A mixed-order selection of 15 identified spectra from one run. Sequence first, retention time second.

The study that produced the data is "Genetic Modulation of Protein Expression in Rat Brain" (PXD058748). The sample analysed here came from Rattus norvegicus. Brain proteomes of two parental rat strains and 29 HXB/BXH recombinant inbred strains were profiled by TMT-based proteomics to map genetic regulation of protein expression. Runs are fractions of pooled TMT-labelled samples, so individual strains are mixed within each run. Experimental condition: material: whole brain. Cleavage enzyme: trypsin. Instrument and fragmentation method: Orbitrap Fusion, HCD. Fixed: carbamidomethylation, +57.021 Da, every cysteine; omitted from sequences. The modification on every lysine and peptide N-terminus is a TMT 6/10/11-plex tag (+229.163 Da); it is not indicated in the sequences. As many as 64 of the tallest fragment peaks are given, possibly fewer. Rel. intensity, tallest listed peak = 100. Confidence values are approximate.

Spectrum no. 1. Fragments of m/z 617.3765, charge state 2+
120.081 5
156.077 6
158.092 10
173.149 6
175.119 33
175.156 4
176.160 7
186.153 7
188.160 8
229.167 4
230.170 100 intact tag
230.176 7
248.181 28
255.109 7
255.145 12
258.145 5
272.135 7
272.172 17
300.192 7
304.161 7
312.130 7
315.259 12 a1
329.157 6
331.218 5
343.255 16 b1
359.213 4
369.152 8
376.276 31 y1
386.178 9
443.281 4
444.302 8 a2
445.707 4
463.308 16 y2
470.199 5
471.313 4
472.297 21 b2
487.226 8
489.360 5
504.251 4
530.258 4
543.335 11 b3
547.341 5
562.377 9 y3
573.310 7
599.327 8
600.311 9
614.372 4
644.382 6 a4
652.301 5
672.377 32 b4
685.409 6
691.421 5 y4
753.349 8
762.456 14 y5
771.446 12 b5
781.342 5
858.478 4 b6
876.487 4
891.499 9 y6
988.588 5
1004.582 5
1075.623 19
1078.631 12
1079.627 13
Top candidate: LEAEVSK
Estimated confidence: 99%
Retention time: 25.8 min

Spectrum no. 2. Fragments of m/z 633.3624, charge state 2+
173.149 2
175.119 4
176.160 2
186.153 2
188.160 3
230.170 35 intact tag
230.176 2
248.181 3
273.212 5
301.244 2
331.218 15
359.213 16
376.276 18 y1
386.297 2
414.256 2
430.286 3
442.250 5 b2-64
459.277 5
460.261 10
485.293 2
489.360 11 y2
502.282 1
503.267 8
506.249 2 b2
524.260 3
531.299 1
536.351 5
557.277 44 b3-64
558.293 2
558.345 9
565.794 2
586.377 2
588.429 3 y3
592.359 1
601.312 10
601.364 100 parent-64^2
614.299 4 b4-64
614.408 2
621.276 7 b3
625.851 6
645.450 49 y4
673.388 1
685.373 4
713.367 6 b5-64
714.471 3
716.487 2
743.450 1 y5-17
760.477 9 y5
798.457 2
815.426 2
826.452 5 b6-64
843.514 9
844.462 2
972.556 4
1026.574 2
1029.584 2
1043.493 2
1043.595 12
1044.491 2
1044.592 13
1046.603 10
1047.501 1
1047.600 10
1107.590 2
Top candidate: M[Oxidation]EDGVLK
Estimated confidence: 98%
Retention time: 21.7 min

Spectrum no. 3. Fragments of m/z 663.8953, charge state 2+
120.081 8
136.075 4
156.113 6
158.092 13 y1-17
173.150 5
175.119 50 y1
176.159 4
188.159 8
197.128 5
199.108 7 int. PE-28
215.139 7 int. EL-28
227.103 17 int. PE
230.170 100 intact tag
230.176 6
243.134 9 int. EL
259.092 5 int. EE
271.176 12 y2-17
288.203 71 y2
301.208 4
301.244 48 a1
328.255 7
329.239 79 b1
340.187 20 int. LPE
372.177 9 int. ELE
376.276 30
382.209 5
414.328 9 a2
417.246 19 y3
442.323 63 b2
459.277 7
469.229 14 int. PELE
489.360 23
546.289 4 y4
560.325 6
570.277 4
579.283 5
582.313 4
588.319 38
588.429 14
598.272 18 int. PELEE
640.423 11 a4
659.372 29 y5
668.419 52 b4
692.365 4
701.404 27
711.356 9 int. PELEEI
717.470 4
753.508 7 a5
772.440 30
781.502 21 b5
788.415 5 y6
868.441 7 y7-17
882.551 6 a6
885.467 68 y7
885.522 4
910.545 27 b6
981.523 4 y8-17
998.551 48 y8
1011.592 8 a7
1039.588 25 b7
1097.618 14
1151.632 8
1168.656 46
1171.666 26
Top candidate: VLPELEEIR
Estimated confidence: 99%
Likely co-fragmented peptide: ASAELALGENSEVLK, 3+, precursor 663.71. Ions: 376.276 y1, 459.277 b3, 489.360 y2, 588.319 b4, 588.429 y3, 701.404 b5, 717.470 y4, 772.440 b6, 885.522 b7
Retention time: 44.9 min

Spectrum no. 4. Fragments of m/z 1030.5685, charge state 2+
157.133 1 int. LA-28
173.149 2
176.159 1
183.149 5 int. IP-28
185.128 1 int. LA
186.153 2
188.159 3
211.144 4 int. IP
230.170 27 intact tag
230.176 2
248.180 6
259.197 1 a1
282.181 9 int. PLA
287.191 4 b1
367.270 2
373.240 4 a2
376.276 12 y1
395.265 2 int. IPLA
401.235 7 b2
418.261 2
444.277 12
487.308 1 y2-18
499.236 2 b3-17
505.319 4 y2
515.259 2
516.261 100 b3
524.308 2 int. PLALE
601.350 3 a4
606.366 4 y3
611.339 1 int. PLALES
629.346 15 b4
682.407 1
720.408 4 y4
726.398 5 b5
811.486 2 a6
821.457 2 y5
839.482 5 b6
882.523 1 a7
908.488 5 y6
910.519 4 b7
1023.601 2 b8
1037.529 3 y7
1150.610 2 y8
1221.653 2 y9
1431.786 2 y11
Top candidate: GNDIPLALESTNTEK
Estimated confidence: 99%
Retention time: 38.0 min

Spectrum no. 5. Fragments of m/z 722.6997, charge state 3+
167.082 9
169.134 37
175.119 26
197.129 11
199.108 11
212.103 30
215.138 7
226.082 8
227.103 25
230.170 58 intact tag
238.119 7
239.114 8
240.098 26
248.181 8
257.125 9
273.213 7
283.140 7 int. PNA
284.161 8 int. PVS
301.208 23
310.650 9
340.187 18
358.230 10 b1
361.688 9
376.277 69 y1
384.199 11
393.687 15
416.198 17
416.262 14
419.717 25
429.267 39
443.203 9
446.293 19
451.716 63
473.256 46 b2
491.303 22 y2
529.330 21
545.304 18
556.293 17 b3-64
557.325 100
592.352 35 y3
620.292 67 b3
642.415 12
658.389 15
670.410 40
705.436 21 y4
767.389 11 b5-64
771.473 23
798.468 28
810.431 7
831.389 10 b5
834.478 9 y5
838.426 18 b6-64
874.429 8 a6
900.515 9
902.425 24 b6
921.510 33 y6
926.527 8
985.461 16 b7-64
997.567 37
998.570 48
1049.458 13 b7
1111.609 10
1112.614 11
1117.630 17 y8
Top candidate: QDM[Oxidation]PNAM[Oxidation]PVSELTDK
Estimated confidence: 99%
Retention time: 36.2 min

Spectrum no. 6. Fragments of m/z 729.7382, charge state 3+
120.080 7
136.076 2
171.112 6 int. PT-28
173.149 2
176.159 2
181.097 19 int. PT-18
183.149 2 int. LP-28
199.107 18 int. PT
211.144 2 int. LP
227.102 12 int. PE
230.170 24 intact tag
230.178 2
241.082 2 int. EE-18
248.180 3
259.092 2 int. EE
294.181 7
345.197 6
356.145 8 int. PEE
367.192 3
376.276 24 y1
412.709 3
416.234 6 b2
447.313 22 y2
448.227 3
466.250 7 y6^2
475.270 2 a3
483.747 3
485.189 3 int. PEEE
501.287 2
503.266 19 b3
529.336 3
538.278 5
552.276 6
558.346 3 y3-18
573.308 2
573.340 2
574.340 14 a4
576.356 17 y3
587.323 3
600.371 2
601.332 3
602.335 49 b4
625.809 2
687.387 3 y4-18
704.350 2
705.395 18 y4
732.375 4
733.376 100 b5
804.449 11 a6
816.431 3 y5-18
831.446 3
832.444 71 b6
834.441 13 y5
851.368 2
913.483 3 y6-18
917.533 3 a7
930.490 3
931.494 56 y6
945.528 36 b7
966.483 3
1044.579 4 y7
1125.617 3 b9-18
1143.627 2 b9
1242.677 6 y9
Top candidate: GESVMVLPTLPEEEAK
Estimated confidence: 99%
Retention time: 48.0 min

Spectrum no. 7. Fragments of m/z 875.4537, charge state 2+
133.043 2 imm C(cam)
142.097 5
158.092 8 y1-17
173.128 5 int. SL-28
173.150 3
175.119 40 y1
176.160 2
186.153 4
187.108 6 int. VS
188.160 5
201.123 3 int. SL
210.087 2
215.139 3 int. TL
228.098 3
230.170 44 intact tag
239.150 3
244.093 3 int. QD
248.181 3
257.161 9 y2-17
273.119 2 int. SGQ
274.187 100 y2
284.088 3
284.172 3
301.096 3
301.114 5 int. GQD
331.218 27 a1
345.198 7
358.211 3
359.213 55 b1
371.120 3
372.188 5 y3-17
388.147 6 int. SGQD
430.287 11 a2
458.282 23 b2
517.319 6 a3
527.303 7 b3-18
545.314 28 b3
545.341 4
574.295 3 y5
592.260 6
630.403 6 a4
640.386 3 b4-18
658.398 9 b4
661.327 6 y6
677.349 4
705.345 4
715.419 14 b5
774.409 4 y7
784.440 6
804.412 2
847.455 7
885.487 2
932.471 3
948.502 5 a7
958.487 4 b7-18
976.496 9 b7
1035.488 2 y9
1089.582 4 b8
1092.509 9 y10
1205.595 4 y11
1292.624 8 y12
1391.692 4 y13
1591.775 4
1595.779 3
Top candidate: EVSLGCTLSGQDVR
Estimated confidence: 99%
Retention time: 32.9 min

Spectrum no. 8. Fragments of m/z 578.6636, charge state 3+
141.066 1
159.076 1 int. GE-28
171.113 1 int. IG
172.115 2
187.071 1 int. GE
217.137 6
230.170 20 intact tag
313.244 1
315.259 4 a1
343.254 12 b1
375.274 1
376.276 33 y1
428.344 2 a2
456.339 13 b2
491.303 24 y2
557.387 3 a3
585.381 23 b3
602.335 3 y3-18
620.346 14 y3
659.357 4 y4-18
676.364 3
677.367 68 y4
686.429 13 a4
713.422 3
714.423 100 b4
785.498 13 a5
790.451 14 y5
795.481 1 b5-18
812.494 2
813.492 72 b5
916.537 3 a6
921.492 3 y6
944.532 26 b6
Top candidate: LIEEVMIGEDK
Estimated confidence: 99%
Retention time: 51.3 min

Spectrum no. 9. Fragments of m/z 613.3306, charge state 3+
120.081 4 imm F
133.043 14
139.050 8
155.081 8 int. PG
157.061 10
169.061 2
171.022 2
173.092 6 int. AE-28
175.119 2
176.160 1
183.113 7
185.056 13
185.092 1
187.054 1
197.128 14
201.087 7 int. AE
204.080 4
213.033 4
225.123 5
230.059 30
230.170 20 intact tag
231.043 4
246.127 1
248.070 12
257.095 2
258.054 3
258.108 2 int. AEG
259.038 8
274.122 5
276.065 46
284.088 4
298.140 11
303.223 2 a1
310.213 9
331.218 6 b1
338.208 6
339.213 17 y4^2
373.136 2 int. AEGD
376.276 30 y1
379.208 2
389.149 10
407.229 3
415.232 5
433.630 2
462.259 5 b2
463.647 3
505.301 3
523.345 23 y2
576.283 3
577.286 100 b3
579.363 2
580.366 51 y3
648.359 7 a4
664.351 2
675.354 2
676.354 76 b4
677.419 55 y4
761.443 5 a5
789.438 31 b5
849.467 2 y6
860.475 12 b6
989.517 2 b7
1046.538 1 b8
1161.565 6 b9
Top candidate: TMDVIAEGDPGFK
Estimated confidence: 99%
Retention time: 41.6 min

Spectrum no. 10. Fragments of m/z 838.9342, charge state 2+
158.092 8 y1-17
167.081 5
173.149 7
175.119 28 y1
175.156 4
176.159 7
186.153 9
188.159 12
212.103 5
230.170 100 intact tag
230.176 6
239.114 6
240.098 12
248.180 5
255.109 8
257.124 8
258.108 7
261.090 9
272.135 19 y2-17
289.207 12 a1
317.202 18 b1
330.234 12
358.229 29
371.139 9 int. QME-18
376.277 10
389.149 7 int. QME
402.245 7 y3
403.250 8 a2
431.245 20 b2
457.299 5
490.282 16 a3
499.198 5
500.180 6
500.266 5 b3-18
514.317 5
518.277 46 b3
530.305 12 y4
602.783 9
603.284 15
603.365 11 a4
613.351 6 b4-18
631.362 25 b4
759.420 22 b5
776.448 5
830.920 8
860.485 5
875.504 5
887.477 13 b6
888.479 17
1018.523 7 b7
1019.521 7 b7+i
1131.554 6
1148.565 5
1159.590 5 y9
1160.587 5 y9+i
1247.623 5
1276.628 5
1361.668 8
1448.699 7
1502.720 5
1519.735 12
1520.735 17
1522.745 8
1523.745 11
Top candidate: SNSIQQMEQLNR
Estimated confidence: 99%
Retention time: 28.4 min

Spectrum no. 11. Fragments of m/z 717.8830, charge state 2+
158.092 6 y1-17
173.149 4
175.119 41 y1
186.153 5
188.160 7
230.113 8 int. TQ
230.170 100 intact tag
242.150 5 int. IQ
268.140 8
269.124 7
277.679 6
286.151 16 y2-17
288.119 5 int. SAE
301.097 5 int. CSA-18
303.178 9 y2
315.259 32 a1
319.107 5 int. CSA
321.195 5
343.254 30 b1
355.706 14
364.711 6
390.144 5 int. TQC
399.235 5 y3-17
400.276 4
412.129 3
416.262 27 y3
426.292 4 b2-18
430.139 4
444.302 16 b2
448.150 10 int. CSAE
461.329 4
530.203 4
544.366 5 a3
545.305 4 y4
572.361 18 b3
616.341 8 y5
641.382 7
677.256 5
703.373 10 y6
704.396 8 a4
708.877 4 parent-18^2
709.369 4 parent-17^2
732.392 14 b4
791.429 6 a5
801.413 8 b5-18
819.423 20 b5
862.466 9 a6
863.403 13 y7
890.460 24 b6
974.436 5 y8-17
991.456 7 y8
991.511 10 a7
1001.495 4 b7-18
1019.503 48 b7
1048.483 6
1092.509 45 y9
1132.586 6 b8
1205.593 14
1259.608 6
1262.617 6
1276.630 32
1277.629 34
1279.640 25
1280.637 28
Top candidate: ITQCSAEIQR
Estimated confidence: 99%
Retention time: 20.0 min

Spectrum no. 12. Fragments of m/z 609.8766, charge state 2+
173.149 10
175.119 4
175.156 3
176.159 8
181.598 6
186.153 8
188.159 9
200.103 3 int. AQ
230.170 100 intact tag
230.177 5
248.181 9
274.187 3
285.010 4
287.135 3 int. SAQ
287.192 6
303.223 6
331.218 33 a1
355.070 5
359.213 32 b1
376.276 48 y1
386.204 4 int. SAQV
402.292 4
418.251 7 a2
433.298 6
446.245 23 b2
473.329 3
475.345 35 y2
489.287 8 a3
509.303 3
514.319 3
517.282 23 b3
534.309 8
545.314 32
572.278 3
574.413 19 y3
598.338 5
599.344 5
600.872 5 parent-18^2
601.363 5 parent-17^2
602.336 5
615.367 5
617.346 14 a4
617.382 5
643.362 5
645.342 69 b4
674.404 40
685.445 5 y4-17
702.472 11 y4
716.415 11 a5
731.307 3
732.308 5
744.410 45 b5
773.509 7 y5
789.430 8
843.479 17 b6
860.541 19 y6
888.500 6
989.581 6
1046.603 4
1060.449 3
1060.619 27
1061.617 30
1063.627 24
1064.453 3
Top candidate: ESAQVVK
Estimated confidence: 99%
Retention time: 16.9 min

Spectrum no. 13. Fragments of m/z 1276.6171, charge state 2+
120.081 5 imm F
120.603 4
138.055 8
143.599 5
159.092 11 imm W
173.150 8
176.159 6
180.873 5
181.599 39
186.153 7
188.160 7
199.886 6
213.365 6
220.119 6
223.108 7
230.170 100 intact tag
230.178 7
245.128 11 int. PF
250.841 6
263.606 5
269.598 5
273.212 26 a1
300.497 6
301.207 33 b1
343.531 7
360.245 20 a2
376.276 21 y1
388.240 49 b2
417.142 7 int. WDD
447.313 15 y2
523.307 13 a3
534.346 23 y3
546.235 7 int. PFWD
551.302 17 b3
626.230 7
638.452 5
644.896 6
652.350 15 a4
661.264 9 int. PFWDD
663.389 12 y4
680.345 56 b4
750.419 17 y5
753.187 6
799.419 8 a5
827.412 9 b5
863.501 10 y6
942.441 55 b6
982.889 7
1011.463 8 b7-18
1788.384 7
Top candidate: ASYEFDSPFWDDISESAK
Estimated confidence: 99%
Retention time: 58.7 min

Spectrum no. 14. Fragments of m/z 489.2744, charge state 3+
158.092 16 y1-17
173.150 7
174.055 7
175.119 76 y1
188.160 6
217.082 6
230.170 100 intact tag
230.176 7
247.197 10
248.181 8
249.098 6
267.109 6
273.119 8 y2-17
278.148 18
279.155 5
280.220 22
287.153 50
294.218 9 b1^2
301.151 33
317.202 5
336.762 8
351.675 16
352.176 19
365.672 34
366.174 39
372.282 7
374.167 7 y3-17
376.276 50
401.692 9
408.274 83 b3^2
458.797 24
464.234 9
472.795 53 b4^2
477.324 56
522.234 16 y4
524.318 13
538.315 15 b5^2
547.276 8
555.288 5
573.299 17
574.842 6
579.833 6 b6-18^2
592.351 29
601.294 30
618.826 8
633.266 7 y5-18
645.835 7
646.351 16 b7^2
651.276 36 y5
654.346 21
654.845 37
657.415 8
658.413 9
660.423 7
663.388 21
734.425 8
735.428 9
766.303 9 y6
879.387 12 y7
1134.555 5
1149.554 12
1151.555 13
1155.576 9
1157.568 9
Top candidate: KLDEMTDR
Estimated confidence: 99%
Retention time: 20.3 min

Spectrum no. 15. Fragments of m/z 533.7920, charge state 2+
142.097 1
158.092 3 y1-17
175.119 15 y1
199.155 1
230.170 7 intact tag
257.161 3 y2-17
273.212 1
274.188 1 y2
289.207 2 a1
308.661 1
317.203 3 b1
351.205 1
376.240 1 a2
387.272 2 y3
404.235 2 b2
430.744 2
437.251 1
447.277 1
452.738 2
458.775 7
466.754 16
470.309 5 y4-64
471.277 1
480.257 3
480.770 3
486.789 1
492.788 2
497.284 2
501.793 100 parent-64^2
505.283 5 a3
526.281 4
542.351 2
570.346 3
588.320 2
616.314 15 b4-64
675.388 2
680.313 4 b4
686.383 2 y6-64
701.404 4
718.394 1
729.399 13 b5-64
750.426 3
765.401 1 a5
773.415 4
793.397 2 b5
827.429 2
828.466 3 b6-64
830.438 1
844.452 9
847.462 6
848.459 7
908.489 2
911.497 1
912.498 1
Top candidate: SSEM[Oxidation]LVR
Estimated confidence: 98%
Retention time: 14.1 min